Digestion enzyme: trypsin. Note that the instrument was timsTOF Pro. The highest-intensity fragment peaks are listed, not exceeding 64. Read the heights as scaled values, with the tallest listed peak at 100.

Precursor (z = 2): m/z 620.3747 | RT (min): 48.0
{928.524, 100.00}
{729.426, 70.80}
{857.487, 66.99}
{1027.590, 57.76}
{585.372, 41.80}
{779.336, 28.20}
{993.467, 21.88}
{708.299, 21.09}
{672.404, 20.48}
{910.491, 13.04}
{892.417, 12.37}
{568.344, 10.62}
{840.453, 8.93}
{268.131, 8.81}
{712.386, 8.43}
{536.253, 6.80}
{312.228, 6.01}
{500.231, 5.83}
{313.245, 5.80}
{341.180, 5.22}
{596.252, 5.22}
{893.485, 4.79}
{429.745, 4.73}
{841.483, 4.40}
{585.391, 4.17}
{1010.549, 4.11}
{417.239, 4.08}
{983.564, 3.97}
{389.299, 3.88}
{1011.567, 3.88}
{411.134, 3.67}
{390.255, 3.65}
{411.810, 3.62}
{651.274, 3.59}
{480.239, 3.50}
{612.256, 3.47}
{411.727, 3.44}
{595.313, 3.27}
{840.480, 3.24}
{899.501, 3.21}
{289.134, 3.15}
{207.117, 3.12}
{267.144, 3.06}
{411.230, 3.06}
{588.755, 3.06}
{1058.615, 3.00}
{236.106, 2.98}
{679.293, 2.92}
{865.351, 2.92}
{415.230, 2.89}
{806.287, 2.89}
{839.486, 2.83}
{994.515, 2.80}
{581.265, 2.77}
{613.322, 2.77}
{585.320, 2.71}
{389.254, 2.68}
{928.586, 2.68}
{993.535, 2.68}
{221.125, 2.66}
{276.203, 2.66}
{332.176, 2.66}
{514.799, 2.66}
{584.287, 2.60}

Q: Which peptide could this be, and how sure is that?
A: VLVAQGSPVTLR - almost certain

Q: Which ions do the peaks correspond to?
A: y3 +TLR 389.254; y5 +PV 585.372; y6 +S 672.404; y7 +G 729.426; y8 +Q 857.487; y9 +A 928.524; y10 +V 1027.590; b3 +VLV 312.228; b6 +AQG 568.344; y8-NH3 840.453; GSPV internal 341.180